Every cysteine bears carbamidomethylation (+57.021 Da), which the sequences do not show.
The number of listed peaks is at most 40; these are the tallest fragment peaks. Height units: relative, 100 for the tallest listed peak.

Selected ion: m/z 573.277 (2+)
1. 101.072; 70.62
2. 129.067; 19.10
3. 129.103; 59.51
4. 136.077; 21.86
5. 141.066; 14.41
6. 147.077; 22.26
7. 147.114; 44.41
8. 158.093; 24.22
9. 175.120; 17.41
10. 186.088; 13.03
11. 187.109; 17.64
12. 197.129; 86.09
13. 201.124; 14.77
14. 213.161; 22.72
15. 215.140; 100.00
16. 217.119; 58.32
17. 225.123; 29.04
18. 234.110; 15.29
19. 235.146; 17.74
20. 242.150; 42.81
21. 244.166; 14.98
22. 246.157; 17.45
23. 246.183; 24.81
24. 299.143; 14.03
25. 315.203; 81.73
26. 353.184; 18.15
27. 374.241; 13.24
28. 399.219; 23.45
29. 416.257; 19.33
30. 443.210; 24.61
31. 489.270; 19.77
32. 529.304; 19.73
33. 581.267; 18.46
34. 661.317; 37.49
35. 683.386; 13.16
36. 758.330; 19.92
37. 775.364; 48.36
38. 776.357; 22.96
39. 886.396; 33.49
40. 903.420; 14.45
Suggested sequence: EIQNGDDNLK [99%]
Molecular formula: C46H76N14O20 | Intensity explained: 44% | Bonds covered: 6 of 9 | Protein: Uncharacterized protein (MARPO_0077s0041, A0A2R6WLL1) | Residues: 268-277 | Residues the ladder does not order: E1-I2, G5-D6, N8-L9
Fragment annotation: imm. Q 101.072; y1-18 129.103; y1 147.114; a2 215.140; b2-18 225.123; b3-18 353.184; y3 374.241; y8-18^2+ 443.210; y4 489.270; y6 661.317; y7-17 758.330; y7 775.364; y8-17 886.396; y8 903.420

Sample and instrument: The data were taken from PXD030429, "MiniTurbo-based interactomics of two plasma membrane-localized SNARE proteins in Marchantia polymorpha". The sample under study is from Marchantia polymorpha. Proteins were cut into peptides with trypsin. The spectra come from Q Exactive, and fragmentation was by HCD.